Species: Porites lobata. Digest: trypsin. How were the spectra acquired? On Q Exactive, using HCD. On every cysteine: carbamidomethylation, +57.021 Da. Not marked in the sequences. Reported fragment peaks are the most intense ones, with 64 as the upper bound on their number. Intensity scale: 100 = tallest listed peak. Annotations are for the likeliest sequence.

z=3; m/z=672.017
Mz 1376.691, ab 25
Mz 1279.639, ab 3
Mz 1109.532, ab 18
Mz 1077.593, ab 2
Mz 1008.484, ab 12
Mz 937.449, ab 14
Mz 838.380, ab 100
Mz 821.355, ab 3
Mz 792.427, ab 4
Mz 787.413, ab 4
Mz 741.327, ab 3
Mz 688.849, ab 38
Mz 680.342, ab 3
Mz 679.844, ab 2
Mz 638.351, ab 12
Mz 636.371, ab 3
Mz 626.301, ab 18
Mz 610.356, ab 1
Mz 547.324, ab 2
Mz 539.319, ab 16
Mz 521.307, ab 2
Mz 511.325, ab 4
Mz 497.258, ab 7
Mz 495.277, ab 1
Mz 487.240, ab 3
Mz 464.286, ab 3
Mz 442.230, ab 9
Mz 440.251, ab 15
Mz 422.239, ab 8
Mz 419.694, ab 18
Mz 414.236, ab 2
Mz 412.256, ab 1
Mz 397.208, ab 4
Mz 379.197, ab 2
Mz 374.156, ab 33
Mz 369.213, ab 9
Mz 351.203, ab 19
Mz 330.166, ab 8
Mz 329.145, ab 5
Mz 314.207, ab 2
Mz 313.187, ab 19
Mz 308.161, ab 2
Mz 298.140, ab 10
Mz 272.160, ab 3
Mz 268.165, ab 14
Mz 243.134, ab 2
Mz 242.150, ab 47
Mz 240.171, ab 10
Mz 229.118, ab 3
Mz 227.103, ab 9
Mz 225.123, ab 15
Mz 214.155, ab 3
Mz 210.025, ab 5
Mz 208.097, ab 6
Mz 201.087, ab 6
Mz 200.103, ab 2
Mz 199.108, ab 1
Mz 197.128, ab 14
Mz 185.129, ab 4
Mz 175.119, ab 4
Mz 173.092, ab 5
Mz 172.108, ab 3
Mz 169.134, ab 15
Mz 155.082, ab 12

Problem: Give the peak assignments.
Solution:
y1 +R	175.119
y4 +HNA	497.258
y5 +E	626.301
y6 +D	741.327
y7 +P	838.380
y7^2	419.694
y8 +V	937.449
y9 +A	1008.484
y10 +T	1109.532
y12 +GI	1279.639
y13 +P	1376.691
y13^2	688.849
b2 +LQ	242.150
b3 +A	313.187
b4 +E	442.230
b6 +PV	638.351
b8 +PG	792.427
b11 +ITA	1077.593
y7-NH3	821.355
y13-H2O^2	679.844
y13-NH3^2	680.342
b2-NH3	225.123
a2	214.155
a4	414.236
a6	610.356
int PG	155.082
int PV-CO	169.134
int QA-CO	172.108
int TA	173.092
int PV	197.128
int EP-CO	199.108
int QA	200.103
int AE	201.087
int EP	227.103
int PGI	268.165
int GIT	272.160
int AEP	298.140
int QAE	329.145
int PVPG	351.203
int PGIT	369.213
int AEPV	397.208
int PGITA	440.251
int PVPGI	464.286
int PGITAV	539.319

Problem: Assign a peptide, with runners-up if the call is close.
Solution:
1. LQAEPVPGITAVPDEHNAR (confidence 99%)